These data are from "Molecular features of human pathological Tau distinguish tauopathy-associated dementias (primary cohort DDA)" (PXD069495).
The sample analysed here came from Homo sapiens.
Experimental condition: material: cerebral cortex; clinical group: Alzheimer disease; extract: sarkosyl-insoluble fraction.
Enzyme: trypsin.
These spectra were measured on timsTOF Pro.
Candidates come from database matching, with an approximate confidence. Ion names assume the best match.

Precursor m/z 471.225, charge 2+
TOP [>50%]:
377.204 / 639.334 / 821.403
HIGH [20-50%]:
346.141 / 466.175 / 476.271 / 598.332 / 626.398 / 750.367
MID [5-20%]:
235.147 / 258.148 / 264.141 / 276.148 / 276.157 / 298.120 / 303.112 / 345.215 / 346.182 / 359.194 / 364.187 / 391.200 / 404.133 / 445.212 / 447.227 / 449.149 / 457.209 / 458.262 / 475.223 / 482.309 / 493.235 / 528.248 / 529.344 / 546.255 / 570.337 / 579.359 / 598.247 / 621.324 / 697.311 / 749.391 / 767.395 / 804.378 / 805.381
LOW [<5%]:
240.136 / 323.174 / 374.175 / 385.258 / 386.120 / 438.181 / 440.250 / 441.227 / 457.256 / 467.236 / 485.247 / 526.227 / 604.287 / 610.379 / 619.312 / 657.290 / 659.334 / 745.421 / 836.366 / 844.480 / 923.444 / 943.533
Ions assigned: 276.157 -> y2, 377.204 -> y3, 476.271 -> y4, 639.334 -> y5, 767.395 -> y6, 303.112 -> b2, 466.175 -> b3, 258.148 -> y2-H2O, 359.194 -> y3-H2O, 458.262 -> y4-H2O, 621.324 -> y5-H2O, 750.367 -> y6-NH3, 449.149 -> b3-NH3, 438.181 -> a3, 364.187 -> internal YVT, 391.200 -> internal QYV
Peptide call: C[Propionamide]QYVTEK, 99%
Modifications: propionamide on C1
Theoretical neutral mass: 940.4324 Da
Backbone bonds with an ion: 5 of 6
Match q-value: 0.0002
Neutral mass: 940.435 Da